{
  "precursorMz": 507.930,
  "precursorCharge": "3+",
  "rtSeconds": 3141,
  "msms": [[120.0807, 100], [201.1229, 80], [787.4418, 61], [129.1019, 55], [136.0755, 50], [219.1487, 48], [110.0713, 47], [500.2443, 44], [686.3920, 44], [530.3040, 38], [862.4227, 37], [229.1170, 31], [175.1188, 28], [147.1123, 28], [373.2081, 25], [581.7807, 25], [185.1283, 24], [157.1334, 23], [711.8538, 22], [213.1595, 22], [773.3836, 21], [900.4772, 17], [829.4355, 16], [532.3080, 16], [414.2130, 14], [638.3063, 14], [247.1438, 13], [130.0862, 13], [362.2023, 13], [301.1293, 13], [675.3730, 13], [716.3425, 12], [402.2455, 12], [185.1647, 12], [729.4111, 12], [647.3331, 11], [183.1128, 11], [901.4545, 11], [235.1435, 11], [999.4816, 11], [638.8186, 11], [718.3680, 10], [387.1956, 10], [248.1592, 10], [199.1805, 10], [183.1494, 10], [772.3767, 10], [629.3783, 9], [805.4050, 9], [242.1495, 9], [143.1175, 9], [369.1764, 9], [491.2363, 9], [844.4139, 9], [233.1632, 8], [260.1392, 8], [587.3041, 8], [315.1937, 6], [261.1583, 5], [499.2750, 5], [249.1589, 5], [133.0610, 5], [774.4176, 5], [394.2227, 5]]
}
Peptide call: VFIYHGSAN[Deamidated]GINTK
How sure: 0.99
Not ruled out: none close
Calculated monoisotopic mass: 1520.7623 Da; Matched intensity: 48%; From protein: Integrin alpha-6 (ITGA6, P23229); Position in protein: 446-459; Organism: Homo sapiens; Stretches of unproven order: G10-I11
Peak labels: imm H 110.0713 | imm F 120.0807 | y1-H2O 129.1019 | y1-NH3 130.0862 | imm Y 136.0755 | y1 147.1123 | a2 219.1487 | int. FI-CO 233.1632 | b2 247.1438 | y2 248.1592 | int. FI 261.1583 | int. YH 301.1293 | y3 362.2023 | int. IYH 414.2130 | y10-H2O^2+ 491.2363 | y10^2+ 500.2443 | y5 532.3080 | y11^2+ 581.7807 | y6 647.3331 | y13^2+ 711.8538 | y7 718.3680 | y8 805.4050 | y9-H2O 844.4139 | y9 862.4227 | y10 999.4816

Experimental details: Organism of origin: Homo sapiens. Experimental condition: material: cultured cells; medium: RPMI 1640 with 10% fetal calf serum. The peptides come from proteins digested with trypsin. Fragmentation technique: HCD.